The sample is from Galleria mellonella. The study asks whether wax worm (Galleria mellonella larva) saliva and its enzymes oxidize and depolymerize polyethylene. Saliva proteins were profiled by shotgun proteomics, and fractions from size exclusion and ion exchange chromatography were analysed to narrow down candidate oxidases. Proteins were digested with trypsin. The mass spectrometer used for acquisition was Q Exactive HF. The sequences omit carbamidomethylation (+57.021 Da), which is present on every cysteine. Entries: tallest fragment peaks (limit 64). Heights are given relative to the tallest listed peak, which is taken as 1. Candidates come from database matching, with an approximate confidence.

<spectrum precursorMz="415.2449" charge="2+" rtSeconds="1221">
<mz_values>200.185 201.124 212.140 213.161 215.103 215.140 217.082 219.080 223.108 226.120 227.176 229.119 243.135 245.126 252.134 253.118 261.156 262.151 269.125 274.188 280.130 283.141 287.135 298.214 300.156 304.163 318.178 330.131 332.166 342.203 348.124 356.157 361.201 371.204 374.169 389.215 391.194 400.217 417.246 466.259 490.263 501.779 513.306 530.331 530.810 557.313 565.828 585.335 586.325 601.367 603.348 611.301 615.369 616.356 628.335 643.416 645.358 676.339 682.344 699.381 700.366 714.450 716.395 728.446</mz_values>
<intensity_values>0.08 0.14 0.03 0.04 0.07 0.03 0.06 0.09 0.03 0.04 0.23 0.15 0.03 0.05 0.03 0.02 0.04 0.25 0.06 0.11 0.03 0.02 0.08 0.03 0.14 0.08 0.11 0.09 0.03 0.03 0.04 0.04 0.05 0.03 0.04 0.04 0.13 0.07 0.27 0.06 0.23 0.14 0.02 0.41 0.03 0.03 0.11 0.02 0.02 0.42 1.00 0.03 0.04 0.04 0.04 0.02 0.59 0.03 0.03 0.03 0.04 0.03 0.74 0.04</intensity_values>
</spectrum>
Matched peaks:
304.163	y2
417.246	y3
530.331	y4
645.358	y5
716.395	y6
300.156	b3
287.135	y2-NH3
400.217	y3-NH3
513.306	y4-NH3
628.335	y5-NH3
342.203	internal DLI
Interpretation: LADLIER (confidence 0.90)
Elemental formula: C36H64N10O12 | Cleavages seen: 5 of 6 | Measured neutral mass: 828.475 Da